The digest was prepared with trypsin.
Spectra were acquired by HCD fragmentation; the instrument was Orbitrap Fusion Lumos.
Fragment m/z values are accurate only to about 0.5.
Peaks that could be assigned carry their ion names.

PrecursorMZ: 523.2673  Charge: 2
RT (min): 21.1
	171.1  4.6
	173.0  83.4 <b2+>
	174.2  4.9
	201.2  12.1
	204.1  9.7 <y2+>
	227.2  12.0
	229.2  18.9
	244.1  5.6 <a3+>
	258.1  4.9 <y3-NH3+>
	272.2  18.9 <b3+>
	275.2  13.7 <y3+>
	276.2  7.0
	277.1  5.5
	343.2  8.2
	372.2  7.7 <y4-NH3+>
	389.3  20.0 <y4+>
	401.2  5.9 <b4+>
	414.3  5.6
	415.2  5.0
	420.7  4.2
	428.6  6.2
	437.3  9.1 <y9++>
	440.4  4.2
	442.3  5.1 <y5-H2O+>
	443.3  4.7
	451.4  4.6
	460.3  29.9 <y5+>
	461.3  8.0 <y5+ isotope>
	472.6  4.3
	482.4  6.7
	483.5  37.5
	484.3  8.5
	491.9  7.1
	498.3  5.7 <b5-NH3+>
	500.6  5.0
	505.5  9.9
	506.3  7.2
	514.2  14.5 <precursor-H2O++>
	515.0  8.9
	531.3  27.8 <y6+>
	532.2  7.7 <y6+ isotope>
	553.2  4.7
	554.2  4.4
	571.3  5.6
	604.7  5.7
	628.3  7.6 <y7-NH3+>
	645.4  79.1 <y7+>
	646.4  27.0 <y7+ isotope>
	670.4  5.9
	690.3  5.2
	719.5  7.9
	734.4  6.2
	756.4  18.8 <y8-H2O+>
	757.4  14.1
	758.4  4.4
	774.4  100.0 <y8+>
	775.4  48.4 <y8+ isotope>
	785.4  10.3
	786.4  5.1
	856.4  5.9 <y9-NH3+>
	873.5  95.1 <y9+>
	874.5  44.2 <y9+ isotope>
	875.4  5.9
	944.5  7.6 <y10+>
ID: TAVENAANAGK, high, 99%
Monoisotopic mass: 1044.5200 Da
Precursor error: +0.1 ppm
Intensity explained: 71%
Cleavages seen: 9 of 10
Order not fixed by the main ion series: G10-K11